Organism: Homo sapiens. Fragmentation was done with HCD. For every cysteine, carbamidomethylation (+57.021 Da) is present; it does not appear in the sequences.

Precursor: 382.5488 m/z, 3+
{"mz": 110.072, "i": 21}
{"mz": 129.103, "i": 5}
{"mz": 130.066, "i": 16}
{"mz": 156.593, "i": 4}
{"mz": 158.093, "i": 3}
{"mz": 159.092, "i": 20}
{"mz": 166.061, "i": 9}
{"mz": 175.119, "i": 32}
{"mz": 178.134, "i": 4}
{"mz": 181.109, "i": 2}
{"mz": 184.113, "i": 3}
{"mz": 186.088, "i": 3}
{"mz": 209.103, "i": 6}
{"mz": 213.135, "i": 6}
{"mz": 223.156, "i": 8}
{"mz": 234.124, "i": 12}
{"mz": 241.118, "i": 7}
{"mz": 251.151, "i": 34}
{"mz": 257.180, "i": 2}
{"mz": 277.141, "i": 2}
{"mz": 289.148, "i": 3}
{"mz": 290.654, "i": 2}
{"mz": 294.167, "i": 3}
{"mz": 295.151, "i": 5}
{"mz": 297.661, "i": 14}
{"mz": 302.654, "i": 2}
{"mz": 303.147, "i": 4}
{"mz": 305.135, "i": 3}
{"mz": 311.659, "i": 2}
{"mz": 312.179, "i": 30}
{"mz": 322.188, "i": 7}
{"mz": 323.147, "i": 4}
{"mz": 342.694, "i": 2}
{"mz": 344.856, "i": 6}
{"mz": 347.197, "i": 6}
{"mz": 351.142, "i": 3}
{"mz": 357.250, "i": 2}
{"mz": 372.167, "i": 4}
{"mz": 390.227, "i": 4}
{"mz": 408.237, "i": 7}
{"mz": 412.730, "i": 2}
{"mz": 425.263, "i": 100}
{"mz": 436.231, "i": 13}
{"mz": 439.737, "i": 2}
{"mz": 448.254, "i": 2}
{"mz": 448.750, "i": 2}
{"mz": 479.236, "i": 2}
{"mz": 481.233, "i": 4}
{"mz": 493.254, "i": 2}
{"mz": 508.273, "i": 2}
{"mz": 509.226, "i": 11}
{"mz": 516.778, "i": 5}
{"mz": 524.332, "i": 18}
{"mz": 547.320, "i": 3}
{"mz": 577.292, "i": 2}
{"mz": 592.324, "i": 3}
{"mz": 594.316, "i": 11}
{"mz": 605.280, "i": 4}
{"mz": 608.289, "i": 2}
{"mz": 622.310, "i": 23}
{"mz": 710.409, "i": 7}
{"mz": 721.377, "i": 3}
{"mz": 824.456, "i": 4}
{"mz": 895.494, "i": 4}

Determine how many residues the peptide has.
It contains 9 residues.

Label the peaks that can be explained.
110.072: imm. H
156.593: y2(2+)
158.093: y1-17
159.092: imm. W
175.119: y1
181.109: internal HA-28
186.088: internal AN
209.103: internal HA
213.135: y3(2+)
223.156: a2
251.151: b2
294.167: y2-18
295.151: y2-17
302.654: b5-18(2+)
303.147: b5-17(2+)
311.659: b5(2+)
312.179: y2
322.188: b3
323.147: internal HAN
344.856: y8(3+)
347.197: y5-17(2+)
372.167: internal ANW
408.237: y3-17
412.730: y6(2+)
425.263: y3
436.231: b4
439.737: y7-17(2+)
448.254: y7(2+)
509.226: internal HANW
516.778: y8(2+)
524.332: y4
594.316: a5
605.280: b5-17
622.310: b5
710.409: y5
721.377: b6
824.456: y6
895.494: y7

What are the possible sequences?
LHANWVLHR (confidence 99%)